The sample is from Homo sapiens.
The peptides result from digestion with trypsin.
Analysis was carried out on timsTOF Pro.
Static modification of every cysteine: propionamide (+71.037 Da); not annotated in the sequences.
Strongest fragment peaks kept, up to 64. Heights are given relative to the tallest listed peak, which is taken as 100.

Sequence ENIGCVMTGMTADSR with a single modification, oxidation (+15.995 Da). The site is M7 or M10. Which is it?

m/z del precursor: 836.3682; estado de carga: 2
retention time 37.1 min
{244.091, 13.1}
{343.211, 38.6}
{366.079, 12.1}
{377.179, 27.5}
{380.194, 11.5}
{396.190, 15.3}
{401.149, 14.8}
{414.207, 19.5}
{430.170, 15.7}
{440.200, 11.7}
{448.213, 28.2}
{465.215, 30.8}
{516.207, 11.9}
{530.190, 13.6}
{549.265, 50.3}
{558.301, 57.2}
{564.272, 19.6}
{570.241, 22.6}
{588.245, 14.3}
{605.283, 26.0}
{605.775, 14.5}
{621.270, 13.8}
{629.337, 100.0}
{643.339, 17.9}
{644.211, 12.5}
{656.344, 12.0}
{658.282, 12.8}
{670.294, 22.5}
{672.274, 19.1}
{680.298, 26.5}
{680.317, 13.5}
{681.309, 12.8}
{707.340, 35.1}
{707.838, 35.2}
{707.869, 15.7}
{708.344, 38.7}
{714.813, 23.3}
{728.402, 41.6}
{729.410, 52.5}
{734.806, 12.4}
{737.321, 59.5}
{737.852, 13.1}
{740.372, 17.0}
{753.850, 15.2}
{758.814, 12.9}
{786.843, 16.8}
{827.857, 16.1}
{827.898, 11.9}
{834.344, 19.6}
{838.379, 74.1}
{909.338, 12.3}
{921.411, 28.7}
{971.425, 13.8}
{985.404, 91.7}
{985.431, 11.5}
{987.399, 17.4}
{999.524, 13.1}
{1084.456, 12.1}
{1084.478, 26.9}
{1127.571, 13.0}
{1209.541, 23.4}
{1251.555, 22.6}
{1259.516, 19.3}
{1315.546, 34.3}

The answer is M7, corresponding to ENIGCVM(+15.99)TGMTADSR. On the basis of y6 at 680.298, y7 at 737.321 and y8 at 838.379, the site that fits is M7, not M10.

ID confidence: 0.99
Identified fragments: 985.404 (y9), 838.379 (y8), 737.321 (y7), 549.265 (y5), 1315.546 (y12), 921.411 (y9-CH4SO), 448.213 (y4), 377.179 (y3), 1084.478 (y10), 680.298 (y6), 714.813 (y13(2+)), 570.241 (b5-H2O), 670.294 (b6-NH3), 834.344 (b7), 827.857 (p-NH3(2+)), 396.190 (b4-H2O), 588.245 (b5), 244.091 (b2), 658.282 (y12(2+))